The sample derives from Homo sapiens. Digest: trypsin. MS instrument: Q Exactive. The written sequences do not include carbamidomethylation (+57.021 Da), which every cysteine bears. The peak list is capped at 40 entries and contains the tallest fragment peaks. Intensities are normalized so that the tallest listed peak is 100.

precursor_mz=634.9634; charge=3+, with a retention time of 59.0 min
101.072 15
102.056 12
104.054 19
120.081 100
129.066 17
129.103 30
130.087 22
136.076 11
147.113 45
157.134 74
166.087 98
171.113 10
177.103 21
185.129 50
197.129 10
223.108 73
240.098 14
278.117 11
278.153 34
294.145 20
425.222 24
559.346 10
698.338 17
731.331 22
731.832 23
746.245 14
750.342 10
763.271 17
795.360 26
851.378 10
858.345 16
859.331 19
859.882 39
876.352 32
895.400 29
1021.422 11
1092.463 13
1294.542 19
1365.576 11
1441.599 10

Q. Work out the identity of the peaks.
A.
| m/z | ion |
|---|---|
| 147.11 | y1 +K |
| 278.15 | y2 +M |
| 425.22 | y3 +F |
| 698.34 | y6 +MAA |
| 731.33 | y12²⁺ |
| 795.36 | y13²⁺ +Q |
| 859.88 | y14²⁺ +E |
| 895.40 | y15²⁺ +A |
| 185.13 | b2 +LA |
| 129.10 | y1-H2O |
| 130.09 | y1-NH3 |
| 157.13 | a2 |
| 101.07 | imm(Q) |
| 102.06 | imm(E) |
| 104.05 | imm(M) |
| 120.08 | imm(F) |
| 136.08 | imm(Y) |
| 731.83 | y12²⁺ isotope |

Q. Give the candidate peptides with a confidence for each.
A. LAEQAERYEDMAAFMK
Reliability: 99%

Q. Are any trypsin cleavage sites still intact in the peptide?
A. 1, located after R7.

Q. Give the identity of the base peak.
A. The ion imm(F) gives the peak at m/z 120.081; it corresponds to the immonium ion of phenylalanine.

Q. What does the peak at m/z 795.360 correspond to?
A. The peak at m/z 795.360 is y13²⁺: the last 13 residues (QAERYEDMAAFMK), charge 2+.